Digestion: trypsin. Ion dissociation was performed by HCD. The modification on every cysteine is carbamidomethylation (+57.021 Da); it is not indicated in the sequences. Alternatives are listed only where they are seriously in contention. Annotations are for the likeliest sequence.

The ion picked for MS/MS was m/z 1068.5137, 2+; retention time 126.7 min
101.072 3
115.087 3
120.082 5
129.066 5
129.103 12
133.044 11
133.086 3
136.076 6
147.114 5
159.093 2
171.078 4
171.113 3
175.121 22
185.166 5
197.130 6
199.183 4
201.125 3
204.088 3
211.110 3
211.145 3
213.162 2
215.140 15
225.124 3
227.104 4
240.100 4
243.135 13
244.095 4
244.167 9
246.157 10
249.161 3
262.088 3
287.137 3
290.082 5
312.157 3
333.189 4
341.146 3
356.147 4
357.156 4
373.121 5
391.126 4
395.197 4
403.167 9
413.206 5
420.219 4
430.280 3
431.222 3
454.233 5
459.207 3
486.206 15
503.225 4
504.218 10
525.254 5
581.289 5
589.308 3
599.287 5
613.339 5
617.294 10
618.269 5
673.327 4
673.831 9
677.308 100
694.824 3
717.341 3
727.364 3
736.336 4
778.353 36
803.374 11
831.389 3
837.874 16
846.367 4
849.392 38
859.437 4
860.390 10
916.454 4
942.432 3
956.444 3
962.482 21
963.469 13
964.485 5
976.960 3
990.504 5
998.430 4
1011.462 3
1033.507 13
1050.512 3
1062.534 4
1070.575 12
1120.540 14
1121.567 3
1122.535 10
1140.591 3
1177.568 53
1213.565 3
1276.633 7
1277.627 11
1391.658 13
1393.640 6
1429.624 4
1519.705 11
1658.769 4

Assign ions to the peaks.
175.121 is y1 | 246.157 is y2 | 333.189 is y3 | 420.219 is y4 | 677.308 is y6 | 778.353 is y7 | 849.392 is y8 | 962.482 is y9 | 1033.507 is y10 | 1120.540 is y11 | 1177.568 is y12 | 1276.633 is y13 | 1391.658 is y14 | 1519.705 is y15 | 243.135 is b2 | 403.167 is b3 | 504.218 is b4 | 617.294 is b5 | 860.390 is b7 | 831.389 is y8-H2O | 225.124 is b2-H2O | 486.206 is b4-H2O | 599.287 is b5-H2O | 942.432 is b8-NH3 | 215.140 is a2 | 589.308 is a5 | 244.095 is internal QD | 262.088 is internal CT | 290.082 is internal Q(deam)C | 101.072 is imm Q | 133.044 is imm C(cam) | 1277.627 is y13 M+1

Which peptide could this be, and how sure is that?
IQ(deam)CTLQDVGSALATPCSSAR (confidence 0.99)

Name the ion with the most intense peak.
For m/z 677.308, the assignment is y6: the last 6 residues (PCSSAR), charge 1+.

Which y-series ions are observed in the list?
y1, y2, y3, y4, y6, y7, y8, y9, y10, y11, y12, y13, y14 and y15.